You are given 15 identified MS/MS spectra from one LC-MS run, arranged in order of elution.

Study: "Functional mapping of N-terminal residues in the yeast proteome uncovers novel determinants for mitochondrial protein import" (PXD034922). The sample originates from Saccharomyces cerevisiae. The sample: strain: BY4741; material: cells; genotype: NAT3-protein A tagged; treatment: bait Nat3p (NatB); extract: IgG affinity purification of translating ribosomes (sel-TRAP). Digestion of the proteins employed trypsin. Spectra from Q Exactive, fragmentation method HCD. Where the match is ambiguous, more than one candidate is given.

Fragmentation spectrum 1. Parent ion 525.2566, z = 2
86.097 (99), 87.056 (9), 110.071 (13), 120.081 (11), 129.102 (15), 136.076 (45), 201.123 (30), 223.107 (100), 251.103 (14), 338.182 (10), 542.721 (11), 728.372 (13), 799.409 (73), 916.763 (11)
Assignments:
338.182 y2
728.372 y5
799.409 y6
251.103 b2
223.107 a2
86.097 immonium L/I
87.056 immonium N
136.076 immonium Y
Suggested sequence: SYANYLYR, good
Elemental formula: C49H68N12O14
Calculated mass: 1048.4978 Da
Explained intensity: 80%
Bonds covered: 3 of 7
Measured neutral mass: 1048.499 Da
Residues whose order the peaks leave open: S1-Y2, N4-L6, Y7-R8

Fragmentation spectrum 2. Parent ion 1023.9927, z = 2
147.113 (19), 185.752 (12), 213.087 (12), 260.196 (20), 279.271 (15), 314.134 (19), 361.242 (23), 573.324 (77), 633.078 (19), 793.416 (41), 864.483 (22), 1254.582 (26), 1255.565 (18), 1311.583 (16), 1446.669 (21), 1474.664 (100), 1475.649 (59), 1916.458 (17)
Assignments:
147.113 y1
260.196 y2
361.242 y3
573.324 y5
793.416 y7
1254.582 b11
1311.583 b12
1474.664 b13
1446.669 a13
213.087 int(PD)
314.134 int(PDT)
Suggested sequence: RVVGYYNSAEDGYPDTLK, good
Elemental formula: C91H135N23O31
Calculated mass: 2045.9694 Da
Explained intensity: 70%
Bonds covered: 6 of 17
Measured neutral mass: 2045.971 Da
Residues whose order the peaks leave open: R1-D11, P14-D15

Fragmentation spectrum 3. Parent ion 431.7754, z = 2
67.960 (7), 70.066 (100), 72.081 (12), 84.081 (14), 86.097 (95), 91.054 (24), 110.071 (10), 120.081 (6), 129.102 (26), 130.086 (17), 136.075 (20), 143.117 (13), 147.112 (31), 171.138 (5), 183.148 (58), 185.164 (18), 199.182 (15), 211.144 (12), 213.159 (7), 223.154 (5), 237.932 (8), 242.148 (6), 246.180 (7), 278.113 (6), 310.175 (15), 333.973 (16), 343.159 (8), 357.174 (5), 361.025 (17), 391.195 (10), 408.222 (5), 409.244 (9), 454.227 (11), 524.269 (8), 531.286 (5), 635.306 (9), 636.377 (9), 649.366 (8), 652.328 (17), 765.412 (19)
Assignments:
147.112 y1
246.180 y2
636.377 y5
129.102 y1-H2O
130.086 y1-NH3
310.175 y5-NH3++
199.182 a2
391.195 int(LNY)
72.081 immonium V
84.081 immonium K-NH3
86.097 immonium L/I
136.075 immonium Y
Suggested sequence: LLNYIVK, good
Elemental formula: C42H71N9O10
Calculated mass: 861.5324 Da
Explained intensity: 39%
Bonds covered: 3 of 6
Measured neutral mass: 861.536 Da
Residues whose order the peaks leave open: N3-I5

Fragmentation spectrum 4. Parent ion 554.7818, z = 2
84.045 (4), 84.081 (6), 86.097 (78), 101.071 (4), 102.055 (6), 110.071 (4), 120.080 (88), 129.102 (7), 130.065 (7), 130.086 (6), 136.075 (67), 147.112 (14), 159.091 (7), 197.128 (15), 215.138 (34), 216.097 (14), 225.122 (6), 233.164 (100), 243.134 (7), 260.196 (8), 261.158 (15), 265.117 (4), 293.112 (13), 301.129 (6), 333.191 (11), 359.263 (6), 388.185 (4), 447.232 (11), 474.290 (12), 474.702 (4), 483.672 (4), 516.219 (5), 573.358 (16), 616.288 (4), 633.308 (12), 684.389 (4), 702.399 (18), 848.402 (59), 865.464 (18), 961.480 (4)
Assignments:
147.112 y1
333.191 y2
447.232 y3
633.308 y4
848.402 y6
961.480 y7
261.158 b2
129.102 y1-H2O
130.086 y1-NH3
616.288 y4-NH3
233.164 a2
216.097 int(SQ)
301.129 int(WN)
516.219 int(SQWN)
84.045 immonium Q-NH3
84.081 immonium K-NH3
86.097 immonium L/I
101.071 immonium Q
120.080 immonium F
159.091 immonium W
Suggested sequence: FISQWNWK, firm
Elemental formula: C55H73N13O12
Calculated mass: 1107.5502 Da
Explained intensity: 64%
Bonds covered: 6 of 7
Measured neutral mass: 1107.549 Da
Residues whose order the peaks leave open: S3-Q4

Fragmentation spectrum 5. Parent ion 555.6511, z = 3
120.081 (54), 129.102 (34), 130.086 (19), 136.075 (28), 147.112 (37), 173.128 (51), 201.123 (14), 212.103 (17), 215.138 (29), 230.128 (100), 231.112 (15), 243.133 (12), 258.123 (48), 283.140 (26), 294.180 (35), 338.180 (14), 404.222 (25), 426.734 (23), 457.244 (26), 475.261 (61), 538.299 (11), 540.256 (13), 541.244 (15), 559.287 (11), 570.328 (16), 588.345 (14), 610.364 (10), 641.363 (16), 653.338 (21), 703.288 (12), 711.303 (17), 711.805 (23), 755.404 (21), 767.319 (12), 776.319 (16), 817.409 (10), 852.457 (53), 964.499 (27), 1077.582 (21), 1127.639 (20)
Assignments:
404.222 y4
475.261 y5
588.345 y6
1127.639 y11
201.123 b2
538.299 b5
964.499 b9
1077.582 b10
457.244 y5-H2O
570.328 y6-H2O
173.128 a2
338.180 int(SIH)
Suggested sequence: TVSIHPTLDLIATAGR, good
Elemental formula: C73H125N21O23
Calculated mass: 1663.9257 Da
Explained intensity: 29%
Bonds covered: 6 of 15
Measured neutral mass: 1663.931 Da
Residues whose order the peaks leave open: T1-V2, S3-H5, P6-D9, T13-R16

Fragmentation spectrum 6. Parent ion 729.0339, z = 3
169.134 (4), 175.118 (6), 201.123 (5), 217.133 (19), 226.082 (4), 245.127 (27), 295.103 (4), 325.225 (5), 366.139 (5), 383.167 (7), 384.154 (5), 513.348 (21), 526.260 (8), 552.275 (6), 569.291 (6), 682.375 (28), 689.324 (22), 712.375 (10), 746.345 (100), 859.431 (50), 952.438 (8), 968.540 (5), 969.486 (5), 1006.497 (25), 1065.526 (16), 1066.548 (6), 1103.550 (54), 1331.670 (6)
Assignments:
175.118 y1
526.260 y4
689.324 y5
746.345 y6
859.431 y7
1006.497 y8
1103.550 y9
552.275 y9++
1331.670 y11
245.127 y2-NH3
226.082 b3-NH3
383.167 b5-H2O
384.154 b5-NH3
952.438 b10-NH3
1065.526 b11-NH3
325.225 int(PVK)
569.291 int(PVKED)
682.375 int(PVKEDL)
Suggested sequence: QGGSAPVKEDLPFIGYTYSR, good
Elemental formula: C99H149N25O31
Calculated mass: 2184.0851 Da
Explained intensity: 82%
Bonds covered: 8 of 19
Measured neutral mass: 2184.080 Da
Residues whose order the peaks leave open: Q1-E9, D10-L11, T17-S19

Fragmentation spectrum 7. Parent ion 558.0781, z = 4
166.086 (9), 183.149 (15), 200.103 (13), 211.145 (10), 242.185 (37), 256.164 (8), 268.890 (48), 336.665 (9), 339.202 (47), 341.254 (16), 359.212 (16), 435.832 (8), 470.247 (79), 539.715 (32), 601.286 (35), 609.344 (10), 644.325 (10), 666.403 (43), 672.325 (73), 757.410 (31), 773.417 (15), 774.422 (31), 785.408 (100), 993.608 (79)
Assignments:
993.608 y9
666.403 y12++
470.247 b4
601.286 b5
672.325 b6
336.665 b6++
785.408 b7
242.185 y2-H2O
644.325 a6
757.410 a7
183.149 int(LP-CO)
211.145 int(LP)
339.202 int(PLQ)
Suggested sequence: RGQQMALLPLQPHLSSVLIK, good
Elemental formula: C100H173N29O26S
Calculated mass: 2228.2827 Da
Explained intensity: 74%
Bonds covered: 6 of 19
Measured neutral mass: 2228.283 Da
Residues whose order the peaks leave open: R1-Q4, P9-Q11, P12-K20

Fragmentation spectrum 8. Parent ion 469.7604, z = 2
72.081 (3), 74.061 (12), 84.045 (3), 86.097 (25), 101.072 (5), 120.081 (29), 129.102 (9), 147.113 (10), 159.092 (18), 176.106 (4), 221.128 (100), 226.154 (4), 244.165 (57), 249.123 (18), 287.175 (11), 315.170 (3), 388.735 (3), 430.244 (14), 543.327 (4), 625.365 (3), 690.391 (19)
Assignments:
147.113 y1
244.165 y2
430.244 y3
543.327 y4
690.391 y5
249.123 b2
129.102 y1-H2O
226.154 y2-H2O
74.061 a1
221.128 a2
86.097 immonium L/I
120.081 immonium F
159.092 immonium W
Suggested sequence: TFFLWPK, firm
Elemental formula: C50H67N9O9
Calculated mass: 937.5062 Da
Explained intensity: 90%
Bonds covered: 5 of 6
Measured neutral mass: 937.506 Da
Residues whose order the peaks leave open: T1-F2

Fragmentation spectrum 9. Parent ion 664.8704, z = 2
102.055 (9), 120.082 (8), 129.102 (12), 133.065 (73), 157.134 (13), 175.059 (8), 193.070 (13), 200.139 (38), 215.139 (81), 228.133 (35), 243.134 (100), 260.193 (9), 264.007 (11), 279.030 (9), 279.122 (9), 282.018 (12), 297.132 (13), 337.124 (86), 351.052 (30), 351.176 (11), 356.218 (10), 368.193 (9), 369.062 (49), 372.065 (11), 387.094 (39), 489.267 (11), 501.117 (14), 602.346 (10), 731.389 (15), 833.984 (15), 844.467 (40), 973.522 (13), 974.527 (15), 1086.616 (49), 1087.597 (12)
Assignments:
260.193 y2
489.267 y4
602.346 y5
731.389 y6
844.467 y7
973.522 y8
1086.616 y9
243.134 b2
356.218 b3
129.102 y1-H2O
215.139 a2
102.055 immonium E
974.527 y8 M+1
Suggested sequence: LELELELDNLK, firm
Elemental formula: C59H101N13O21
Calculated mass: 1327.7235 Da
Explained intensity: 42%
Bonds covered: 7 of 10
Measured neutral mass: 1327.726 Da
Residues whose order the peaks leave open: L1-E2, D8-N9, L10-K11

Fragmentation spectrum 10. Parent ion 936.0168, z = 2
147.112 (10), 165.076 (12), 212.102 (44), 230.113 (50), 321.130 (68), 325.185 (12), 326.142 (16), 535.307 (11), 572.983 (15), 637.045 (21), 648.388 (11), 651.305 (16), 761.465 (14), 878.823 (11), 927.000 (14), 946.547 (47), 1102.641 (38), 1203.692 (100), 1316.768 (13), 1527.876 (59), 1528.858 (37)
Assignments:
147.112 y1
535.307 y5
648.388 y6
761.465 y7
946.547 y9
1102.641 y11
1203.692 y12
1316.768 y13
1527.876 y15
230.113 b2
212.102 b2-H2O
326.142 b3-H2O
651.305 b6-NH3
927.000 precursor-H2O++
325.185 int(PNI)
Suggested sequence: QTNPNITGVANLLSTSLK, firm
Elemental formula: C80H139N23O28
Calculated mass: 1870.0160 Da
Explained intensity: 73%
Bonds covered: 10 of 17
Measured neutral mass: 1870.019 Da
Residues whose order the peaks leave open: Q1-T2, P4-N5, G8-V9, A10-N11, S14-L17

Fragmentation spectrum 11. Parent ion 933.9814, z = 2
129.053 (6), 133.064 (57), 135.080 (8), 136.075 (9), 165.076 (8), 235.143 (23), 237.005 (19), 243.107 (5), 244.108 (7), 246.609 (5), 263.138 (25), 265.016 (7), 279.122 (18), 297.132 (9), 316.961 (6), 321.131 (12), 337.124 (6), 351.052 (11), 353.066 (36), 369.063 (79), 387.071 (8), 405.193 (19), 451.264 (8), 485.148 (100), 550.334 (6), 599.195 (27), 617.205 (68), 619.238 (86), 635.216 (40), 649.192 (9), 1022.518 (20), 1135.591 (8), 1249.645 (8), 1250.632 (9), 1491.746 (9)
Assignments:
451.264 y3
550.334 y4
1022.518 y8
1135.591 y9
1249.645 y10
1491.746 y12
263.138 b2
235.143 a2
136.075 immonium Y
Suggested sequence: YVINQNLDDIEVYLR, good
Elemental formula: C84H131N21O27
Calculated mass: 1865.9523 Da
Explained intensity: 15%
Bonds covered: 7 of 14
Measured neutral mass: 1865.948 Da
Residues whose order the peaks leave open: Y1-V2, N4-Q5, D8-E11, Y13-R15

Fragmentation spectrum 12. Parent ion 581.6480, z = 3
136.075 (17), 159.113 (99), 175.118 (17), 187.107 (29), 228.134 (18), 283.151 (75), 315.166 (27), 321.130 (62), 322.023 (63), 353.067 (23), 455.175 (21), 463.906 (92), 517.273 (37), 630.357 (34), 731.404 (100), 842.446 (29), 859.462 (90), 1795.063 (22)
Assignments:
175.118 y1
517.273 y4
630.357 y5
731.404 y6
859.462 y7
187.107 b2
315.166 b3
159.113 a2
228.134 int(VQ)
Suggested sequence: SVQVEDIIQTINEVR, firm
Elemental formula: C74H127N21O27
Calculated mass: 1741.9210 Da
Explained intensity: 53%
Bonds covered: 7 of 14
Measured neutral mass: 1741.922 Da
Residues whose order the peaks leave open: S1-V2, V4-I8, N12-V14

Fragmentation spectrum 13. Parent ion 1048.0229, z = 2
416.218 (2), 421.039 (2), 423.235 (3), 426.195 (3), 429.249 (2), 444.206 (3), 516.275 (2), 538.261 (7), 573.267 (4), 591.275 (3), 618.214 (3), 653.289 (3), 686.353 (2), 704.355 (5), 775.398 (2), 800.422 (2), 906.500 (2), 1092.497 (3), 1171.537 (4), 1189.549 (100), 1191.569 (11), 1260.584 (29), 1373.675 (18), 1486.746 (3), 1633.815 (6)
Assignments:
423.235 y3
538.261 y4
653.289 y5
1092.497 y9
1189.549 y10
1260.584 y11
1373.675 y12
1486.746 y13
1633.815 y14
906.500 b9
1171.537 y10-H2O
444.206 b5-H2O
591.275 b6-H2O
704.355 b7-H2O
Suggested sequence: STSSVFILAPPNLDDDFTR, firm
Elemental formula: C93H143N23O32
Calculated mass: 2094.0269 Da
Explained intensity: 84%
Bonds covered: 9 of 18
Measured neutral mass: 2094.031 Da
Residues whose order the peaks leave open: S1-V5, P11-D14, F17-R19

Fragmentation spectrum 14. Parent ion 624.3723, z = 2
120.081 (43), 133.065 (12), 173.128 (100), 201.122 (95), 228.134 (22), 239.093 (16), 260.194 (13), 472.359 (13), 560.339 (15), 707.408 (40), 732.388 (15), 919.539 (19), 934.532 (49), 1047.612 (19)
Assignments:
260.194 y2
560.339 y5
707.408 y6
934.532 y8
1047.612 y9
201.122 b2
173.128 a2
228.134 int(LN)
120.081 immonium F
Suggested sequence: SLLNLFSNVLK, firm
Elemental formula: C58H98N14O16
Calculated mass: 1246.7285 Da
Explained intensity: 84%
Bonds covered: 5 of 10
Measured neutral mass: 1246.730 Da
Residues whose order the peaks leave open: S1-L2, N4-L5, S7-V9, L10-K11

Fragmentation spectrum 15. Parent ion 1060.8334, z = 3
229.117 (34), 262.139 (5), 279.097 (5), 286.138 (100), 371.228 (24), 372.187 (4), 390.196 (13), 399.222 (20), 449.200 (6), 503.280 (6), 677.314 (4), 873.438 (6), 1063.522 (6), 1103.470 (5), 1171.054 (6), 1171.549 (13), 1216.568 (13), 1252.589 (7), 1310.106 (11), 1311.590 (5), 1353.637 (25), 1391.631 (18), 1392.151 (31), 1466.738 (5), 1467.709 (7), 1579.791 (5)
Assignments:
262.139 y2
390.196 y3
503.280 y4
873.438 y8
1216.568 y11
1353.637 y12
1579.791 y14
1171.054 y21++
1252.589 y22++
1310.106 y23++
1391.631 y24++
229.117 b2
286.138 b3
399.222 b4
677.314 b6
372.187 y3-H2O
371.228 a4
279.097 int(YD)
449.200 int(GIYD)
1171.549 y21++ M+1
Suggested sequence: DLGIYDYTDSDLETLIHLDDNANAIQDK, firm
Elemental formula: C137H210N34O53
Calculated mass: 3179.4782 Da
Explained intensity: 85%
Bonds covered: 13 of 27
Measured neutral mass: 3179.478 Da
Residues whose order the peaks leave open: D1-L2, T8-T14, L18-D20, N21-A24, D27-K28